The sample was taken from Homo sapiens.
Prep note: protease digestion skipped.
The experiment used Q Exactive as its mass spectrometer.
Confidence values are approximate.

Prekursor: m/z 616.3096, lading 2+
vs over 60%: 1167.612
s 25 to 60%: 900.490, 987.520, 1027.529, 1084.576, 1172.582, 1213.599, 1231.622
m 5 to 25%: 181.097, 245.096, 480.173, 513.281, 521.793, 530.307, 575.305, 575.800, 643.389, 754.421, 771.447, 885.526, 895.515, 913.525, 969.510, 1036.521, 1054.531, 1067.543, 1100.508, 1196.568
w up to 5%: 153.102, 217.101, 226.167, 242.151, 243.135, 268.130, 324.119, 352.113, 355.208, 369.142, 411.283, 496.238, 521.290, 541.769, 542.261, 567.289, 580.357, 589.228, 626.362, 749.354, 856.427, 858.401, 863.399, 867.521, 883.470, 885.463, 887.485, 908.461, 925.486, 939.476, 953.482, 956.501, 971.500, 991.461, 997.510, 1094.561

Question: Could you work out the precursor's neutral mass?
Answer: The expression (m/z − 1.00728) × 2 evaluates to 1230.605 Da.

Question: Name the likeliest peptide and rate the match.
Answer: {"M(ox)PSEQIRNQL": "confident"}

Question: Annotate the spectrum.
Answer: b2-CH4SO = 181.097; a2 = 217.101; y2-H2O = 242.151; y2-NH3 = 243.135; b2 = 245.096; b3-CH4SO = 268.130; y4-NH3 = 513.281; y4 = 530.307; b5 = 589.228; y5-NH3 = 626.362; y5 = 643.389; y6-NH3 = 754.421; y6 = 771.447; y7-NH3 = 883.470; y7 = 900.490; b8-CH4SO = 908.461; y8-H2O = 969.510; y8 = 987.520; b9-CH4SO = 1036.521; y9-NH3 = 1067.543; y9 = 1084.576; b9 = 1100.508

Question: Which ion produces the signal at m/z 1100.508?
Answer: m/z 1100.508 is b9: the first 9 residues (MPSEQIRNQ), charge 1+.